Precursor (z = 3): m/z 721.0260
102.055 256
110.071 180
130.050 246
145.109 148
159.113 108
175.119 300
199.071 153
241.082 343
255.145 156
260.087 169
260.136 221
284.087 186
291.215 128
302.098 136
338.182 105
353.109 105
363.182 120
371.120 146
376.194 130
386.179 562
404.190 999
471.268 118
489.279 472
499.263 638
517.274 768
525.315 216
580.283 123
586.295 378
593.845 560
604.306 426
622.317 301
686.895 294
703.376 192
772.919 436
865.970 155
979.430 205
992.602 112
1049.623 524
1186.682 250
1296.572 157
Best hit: [Acetyl]-SEGDSVGDSVHGK[iTRAQ4plex]PSVVYR (near certain)
Modified residues: acetylation on the N-terminus and an iTRAQ 4-plex tag on K13 | Calculated mass: 2160.0569 Da | Share of listed intensity explained: 43% | Residues whose order the peaks leave open: E2-D4, S5-V6, G7-D8, S9-V10, K13-V17
Explained peaks:
102.055 256 a1
110.071 180 immonium H
130.050 246 b1
145.109 148 tag ion
159.113 108 n/a
175.119 300 y1
199.071 153 n/a
241.082 343 b2-H2O
255.145 156 n/a
260.087 169 internal GDS
260.136 221 n/a
284.087 186 internal EGD-H2O
291.215 128 n/a
302.098 136 internal EGD
338.182 105 y2
353.109 105 n/a
363.182 120 n/a
371.120 146 n/a
376.194 130 n/a
386.179 562 n/a
404.190 999 n/a
471.268 118 n/a
489.279 472 n/a
499.263 638 n/a
517.274 768 n/a
525.315 216 y8 2+
580.283 123 n/a
586.295 378 n/a
593.845 560 y9 2+
604.306 426 n/a
622.317 301 n/a
686.895 294 y11 2+
703.376 192 y6-NH3
772.919 436 y13 2+
865.970 155 y15 2+
979.430 205 n/a
992.602 112 y7
1049.623 524 y8
1186.682 250 y9
1296.572 157 n/a

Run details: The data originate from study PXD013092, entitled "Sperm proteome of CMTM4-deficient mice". The sample analysed here came from Mus musculus. Experimental condition: material: sperm; itraq mix: Cmtm4 knockout and wild type. The digest was prepared with trypsin. Acquisition instrument: Q Exactive.